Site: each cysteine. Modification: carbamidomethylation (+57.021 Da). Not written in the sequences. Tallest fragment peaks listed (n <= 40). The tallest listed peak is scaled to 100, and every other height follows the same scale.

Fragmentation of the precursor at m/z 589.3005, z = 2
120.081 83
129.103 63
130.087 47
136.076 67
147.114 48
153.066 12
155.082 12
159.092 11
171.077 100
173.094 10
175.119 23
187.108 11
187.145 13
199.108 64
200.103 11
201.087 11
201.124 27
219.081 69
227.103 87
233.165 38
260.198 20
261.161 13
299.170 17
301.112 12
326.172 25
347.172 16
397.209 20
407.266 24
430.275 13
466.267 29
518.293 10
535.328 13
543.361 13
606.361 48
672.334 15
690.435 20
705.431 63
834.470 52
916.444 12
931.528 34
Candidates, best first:
1. DMPEVAQFLK: 99%
Mods: none | Elemental formula: C53H84N12O16S | Theoretical neutral mass: 1176.5849 Da | Matched intensity: 71% | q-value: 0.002 | Precursor neutral mass: 1176.586 Da | Order taken from the database: D1-M2
Fragment matches:
120.081: imm(F)
129.103: y1-H2O
130.087: y1-NH3
147.114: y1
199.108: int. PE-CO
200.103: int. AQ
219.081: a2
227.103: int. PE
233.165: int. FL-CO
260.198: y2
261.161: int. FL
299.170: int. VAQ
326.172: int. PEV
347.172: int. AQF
397.209: int. PEVA
407.266: y3
466.267: y8^2
518.293: y4-NH3
535.328: y4
606.361: y5
672.334: int. PEVAQF
705.431: y6
834.470: y7
931.528: y8

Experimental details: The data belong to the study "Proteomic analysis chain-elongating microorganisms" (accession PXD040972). Sample conditions: organism: Clostridium kluyveri-dominated enrichment culture; material: cell pellet; medium: mineral medium. Digestion enzyme: trypsin. MS instrument: Q Exactive | fragmentation: HCD.